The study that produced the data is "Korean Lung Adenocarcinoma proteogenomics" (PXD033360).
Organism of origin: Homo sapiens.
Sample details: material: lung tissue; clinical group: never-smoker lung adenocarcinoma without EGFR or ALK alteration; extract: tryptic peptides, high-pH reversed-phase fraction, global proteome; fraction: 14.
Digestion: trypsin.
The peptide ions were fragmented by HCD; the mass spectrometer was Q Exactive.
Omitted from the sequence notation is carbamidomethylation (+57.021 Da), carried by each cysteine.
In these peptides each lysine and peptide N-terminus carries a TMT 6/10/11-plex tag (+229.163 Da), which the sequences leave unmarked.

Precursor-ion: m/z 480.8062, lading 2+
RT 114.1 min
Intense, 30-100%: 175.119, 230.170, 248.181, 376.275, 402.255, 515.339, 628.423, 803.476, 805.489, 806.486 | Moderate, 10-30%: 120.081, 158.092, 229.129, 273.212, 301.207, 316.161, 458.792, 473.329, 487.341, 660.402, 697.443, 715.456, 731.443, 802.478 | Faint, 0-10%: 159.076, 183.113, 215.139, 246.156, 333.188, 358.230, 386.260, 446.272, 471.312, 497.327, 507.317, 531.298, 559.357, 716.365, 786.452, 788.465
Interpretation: ATLLSAR (near certain, 99%)
Elemental formula: C39[13C]4H78N11[15N]O12
Calculated monoisotopic mass: 959.5967 Da
Mass error: +1.2 ppm
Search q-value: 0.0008
Source protein: E3 ubiquitin-protein ligase UBR5 (UBR5, O95071)
Location: 1901-1907
Organism: Homo sapiens
Precursor neutral mass: 959.598 Da
Fragment ions: 158.092 is y1-NH3; 159.076 is internal SA; 175.119 is y1; 215.139 is internal TL; 229.129 is y2-NH3; 230.170 is intact tag; 246.156 is y2; 273.212 is a1; 301.207 is b1; 316.161 is y3-NH3; 333.188 is y3; 402.255 is b2; 446.272 is y4; 487.341 is a3; 497.327 is b3-H2O; 515.339 is b3; 559.357 is y5; 628.423 is b4; 660.402 is y6; 697.443 is b5-H2O; 715.456 is b5